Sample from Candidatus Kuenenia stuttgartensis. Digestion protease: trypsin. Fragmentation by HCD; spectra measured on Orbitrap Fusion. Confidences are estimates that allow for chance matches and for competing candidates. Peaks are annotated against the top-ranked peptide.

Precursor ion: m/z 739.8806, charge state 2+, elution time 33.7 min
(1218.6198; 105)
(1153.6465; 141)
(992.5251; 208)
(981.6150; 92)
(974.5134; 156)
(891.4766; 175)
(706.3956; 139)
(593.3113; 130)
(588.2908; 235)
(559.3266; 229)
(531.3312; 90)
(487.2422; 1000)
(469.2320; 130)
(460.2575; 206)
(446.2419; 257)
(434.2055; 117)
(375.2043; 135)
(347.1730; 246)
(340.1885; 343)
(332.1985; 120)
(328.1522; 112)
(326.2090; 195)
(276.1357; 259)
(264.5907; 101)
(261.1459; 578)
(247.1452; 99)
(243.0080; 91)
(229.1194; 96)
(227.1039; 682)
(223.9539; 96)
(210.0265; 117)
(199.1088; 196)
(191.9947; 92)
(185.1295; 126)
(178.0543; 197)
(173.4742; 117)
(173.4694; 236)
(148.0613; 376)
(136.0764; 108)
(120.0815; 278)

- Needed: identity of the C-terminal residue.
  E, that is, glutamate.

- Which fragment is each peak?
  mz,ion
120.0815,imm F
148.0613,y1
185.1295,b2
199.1088,internal TP
227.1039,internal PE
247.1452,internal VF
261.1459,y2
276.1357,internal FQ
328.1522,internal TPE
332.1985,b3
340.1885,internal PEL
347.1730,internal AFQ
375.2043,internal FQV
434.2055,internal FGQT
446.2419,internal AFQV
460.2575,b4
469.2320,y4-H2O
487.2422,y4
531.3312,a5
559.3266,b5
588.2908,y5
706.3956,b6
891.4766,b8
974.5134,b9-H2O
992.5251,b9
1218.6198,b11

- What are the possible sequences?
  IAFQVFGQTPELE
Confidence: 99%